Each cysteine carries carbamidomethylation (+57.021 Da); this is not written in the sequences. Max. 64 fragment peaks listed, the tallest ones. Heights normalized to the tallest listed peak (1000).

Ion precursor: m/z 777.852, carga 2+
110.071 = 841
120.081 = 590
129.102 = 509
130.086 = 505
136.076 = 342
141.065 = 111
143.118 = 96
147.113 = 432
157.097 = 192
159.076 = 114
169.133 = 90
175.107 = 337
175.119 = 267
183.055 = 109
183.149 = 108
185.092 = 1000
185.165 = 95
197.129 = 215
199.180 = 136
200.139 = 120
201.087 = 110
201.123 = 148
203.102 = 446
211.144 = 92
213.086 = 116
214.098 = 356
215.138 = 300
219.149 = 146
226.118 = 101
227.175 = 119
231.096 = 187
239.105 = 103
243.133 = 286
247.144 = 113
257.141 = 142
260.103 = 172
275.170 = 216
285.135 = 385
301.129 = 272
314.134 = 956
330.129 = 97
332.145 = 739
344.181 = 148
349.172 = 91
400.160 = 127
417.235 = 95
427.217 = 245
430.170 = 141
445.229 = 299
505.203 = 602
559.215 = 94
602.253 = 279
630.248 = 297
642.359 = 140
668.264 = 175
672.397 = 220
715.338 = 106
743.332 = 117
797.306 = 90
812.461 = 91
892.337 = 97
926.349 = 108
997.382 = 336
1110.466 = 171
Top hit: TTELIAEEYHFDS [99%]
Modified residues: none
Chemical formula: C69H99N15O26
Calculated mass: 1553.6886 Da
Order taken from the database: H10-S13
Peak identities:
110.071 → immonium H
120.081 → immonium F
136.076 → immonium Y
175.107 → a2
185.092 → b2-H2O
199.180 → int LI-CO
201.087 → int AE
203.102 → b2
213.086 → int TE-H2O
215.138 → int EL-CO
227.175 → int LI
231.096 → int TE
243.133 → int EL
285.135 → int HF
301.129 → int YH
314.134 → b3-H2O
330.129 → int AEE
332.145 → b3
344.181 → int TEL
400.160 → int HFD
417.235 → a4
427.217 → b4-H2O
430.170 → int EYH
445.229 → b4
505.203 → y4
559.215 → int EEYH
668.264 → y5
797.306 → y6
926.349 → y7
997.382 → y8
1110.466 → y9

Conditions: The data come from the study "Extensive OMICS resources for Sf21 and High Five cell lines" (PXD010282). The study covers Spodoptera frugiperda and Trichoplusia ni. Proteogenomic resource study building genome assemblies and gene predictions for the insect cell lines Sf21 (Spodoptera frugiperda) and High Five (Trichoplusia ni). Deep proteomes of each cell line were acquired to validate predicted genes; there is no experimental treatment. The sample: strain: Sf21; material: cells; extract: tryptic peptides, high pH reversed-phase prefractionated; method: MaxQuant Andromeda peak list, HCD FTMS. Protein cleavage by trypsin. The peak lists were processed by MaxQuant, which moves fragments of known charge to their 1+ m/z.